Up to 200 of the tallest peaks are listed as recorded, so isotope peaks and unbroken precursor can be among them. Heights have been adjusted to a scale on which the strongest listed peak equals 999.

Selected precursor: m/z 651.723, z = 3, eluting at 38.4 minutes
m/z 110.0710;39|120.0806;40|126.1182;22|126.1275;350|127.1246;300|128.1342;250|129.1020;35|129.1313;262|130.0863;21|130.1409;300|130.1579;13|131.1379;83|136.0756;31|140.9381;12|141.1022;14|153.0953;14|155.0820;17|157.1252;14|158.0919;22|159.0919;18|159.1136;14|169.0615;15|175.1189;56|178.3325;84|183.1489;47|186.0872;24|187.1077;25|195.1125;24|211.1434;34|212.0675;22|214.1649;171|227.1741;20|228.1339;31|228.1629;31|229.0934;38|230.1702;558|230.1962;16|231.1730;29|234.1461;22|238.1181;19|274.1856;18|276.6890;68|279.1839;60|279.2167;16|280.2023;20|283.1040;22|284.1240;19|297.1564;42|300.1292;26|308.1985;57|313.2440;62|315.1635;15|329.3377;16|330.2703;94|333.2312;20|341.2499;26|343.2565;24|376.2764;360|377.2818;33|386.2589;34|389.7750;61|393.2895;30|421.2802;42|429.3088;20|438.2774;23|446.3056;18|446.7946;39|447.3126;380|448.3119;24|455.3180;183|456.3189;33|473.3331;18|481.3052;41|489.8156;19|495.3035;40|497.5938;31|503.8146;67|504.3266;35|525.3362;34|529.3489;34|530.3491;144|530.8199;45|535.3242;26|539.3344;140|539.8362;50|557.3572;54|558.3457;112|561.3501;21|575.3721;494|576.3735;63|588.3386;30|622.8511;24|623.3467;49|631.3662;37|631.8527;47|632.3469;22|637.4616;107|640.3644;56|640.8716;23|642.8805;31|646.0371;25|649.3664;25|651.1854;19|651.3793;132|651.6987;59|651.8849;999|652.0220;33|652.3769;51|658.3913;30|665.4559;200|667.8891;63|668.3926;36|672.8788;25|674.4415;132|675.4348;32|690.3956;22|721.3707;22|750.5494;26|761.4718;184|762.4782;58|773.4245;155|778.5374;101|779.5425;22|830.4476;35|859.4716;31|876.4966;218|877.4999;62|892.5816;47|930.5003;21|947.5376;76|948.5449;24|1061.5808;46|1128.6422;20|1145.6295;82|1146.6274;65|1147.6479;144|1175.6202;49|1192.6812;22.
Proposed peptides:
1. K[TMT6plex]PPLLNNADSVQAK[TMT6plex]: 0.90
2. [TMT6plex]-KPPLLNNADSVQAK[TMT6plex]: 0.10
Modifications: a TMT 6/10/11-plex tag on K1 and a TMT 6/10/11-plex tag on K14; Elemental formula: C81[13C]8H151N21[15N]2O25; Theoretical neutral mass: 1952.1461 Da; Share of listed intensity explained: 64%; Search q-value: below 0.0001; Protein match: Poly [ADP-ribose] polymerase 1 (PARP1, P09874); Protein's organism: Homo sapiens; Residues whose order the peaks leave open: K1-P2
Ion assignments for the first candidate: 230.17 cleaved tag | 575.37 y3 | 447.31 y2 | 376.28 y1 | 126.13 tag reporter | 127.12 tag reporter | 130.14 tag reporter | 129.13 tag reporter | 128.13 tag reporter | 876.50 y6 | 665.46 b4 | 761.47 y5 | 455.32 b2 | 539.33 b8++ | 674.44 y4 | 558.35 y3-NH3 | 637.46 a4 | 778.54 b5 | 330.27 a1 | 131.14 tag reporter | 947.54 y7 | 276.69 b3++ | 503.81 b7++ | 576.37 y3 13C | 877.50 y6 13C | 389.78 b5++ | 762.48 y5 13C | 308.20 PPL internal | 640.36 b10++ | 557.36 y3-H2O | 539.84 b8++ 13C | 1175.62 y9 | 623.35 PLLNNA internal | 892.58 b6 | 183.15 PL-CO internal | 631.85 b10-NH3++ | 1061.58 y8 | 530.82 b8-NH3++ | 421.28 PPLL internal | 495.30 b7-NH3++ | 446.79 b6++ | 229.09 NN internal | 211.14 PL internal | 456.32 b2 13C | 377.28 y1 13C | 859.47 y6-NH3 | 228.16 b2++ | 228.13 LN internal | 588.34 b9-NH3++ | 231.17 cleaved tag 13C | 300.13 NNA internal | 535.32 PPLLN internal | 750.55 a5 | 649.37 PPLLNN internal | 187.11 SV internal | 186.09 NA internal | 195.11 PP internal | 948.54 y7 13C | 448.31 y2 13C | 640.87 b10++ 13C | 438.28 b6-NH3++ | 1192.68 b9 | 126.12 tag reporter | 158.09 NA-CO internal | 779.54 b5 13C | 227.17 LL internal | 333.23 b4++ | 159.11 SV-CO internal

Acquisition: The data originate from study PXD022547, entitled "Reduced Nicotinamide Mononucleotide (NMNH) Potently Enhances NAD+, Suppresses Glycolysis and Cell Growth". Biological source: Homo sapiens. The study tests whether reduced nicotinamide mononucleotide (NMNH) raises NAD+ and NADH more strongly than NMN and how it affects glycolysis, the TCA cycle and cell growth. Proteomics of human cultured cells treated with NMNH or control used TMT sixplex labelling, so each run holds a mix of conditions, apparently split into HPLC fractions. Proteolytic enzyme: trypsin. Note that the data were acquired on Orbitrap Fusion Lumos with HCD fragmentation.